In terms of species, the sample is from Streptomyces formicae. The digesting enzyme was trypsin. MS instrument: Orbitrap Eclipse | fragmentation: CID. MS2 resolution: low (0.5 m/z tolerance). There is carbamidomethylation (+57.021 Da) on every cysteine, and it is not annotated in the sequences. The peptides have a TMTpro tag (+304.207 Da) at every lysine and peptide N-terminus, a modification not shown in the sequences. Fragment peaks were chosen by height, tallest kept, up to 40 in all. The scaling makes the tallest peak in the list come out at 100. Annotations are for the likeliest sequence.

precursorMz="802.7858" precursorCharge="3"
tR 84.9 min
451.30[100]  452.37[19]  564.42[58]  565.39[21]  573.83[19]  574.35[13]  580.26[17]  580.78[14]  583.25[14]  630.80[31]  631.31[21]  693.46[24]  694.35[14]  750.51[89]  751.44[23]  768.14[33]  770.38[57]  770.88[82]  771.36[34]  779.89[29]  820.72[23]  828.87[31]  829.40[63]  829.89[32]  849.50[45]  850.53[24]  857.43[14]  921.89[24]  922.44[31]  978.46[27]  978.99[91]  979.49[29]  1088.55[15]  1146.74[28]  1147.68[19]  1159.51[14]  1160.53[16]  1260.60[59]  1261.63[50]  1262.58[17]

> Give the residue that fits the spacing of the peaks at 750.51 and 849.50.
For a gap of 98.99, the match is valine (V), with residue mass 99.07.

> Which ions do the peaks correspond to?
451.30,y1
452.37,y1 isotope
564.42,y2
565.39,y2 isotope
573.83,y8++
580.26,b8++
630.80,b9++
693.46,y3
694.35,y3 isotope
750.51,y4
751.44,y4 isotope
770.38,b12-H2O++
779.89,b12++
829.40,b13++
849.50,y5
850.53,y5 isotope
857.43,b14++
922.44,b15++
978.99,b16++
1088.55,b7
1146.74,y8
1147.68,y8 isotope
1159.51,b8
1260.60,b9
1261.63,b9 isotope

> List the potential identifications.
GVEFSTYATPTVVGEIK
Confidence in the match: confident, 99%
Other possibilities: none close

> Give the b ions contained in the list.
b7, b8, b9, b12, b13, b14, b15 and b16.

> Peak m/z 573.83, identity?
The ion at m/z 573.83 is y8++, corresponding to the last 8 residues (PTVVGEIK), charge 2+.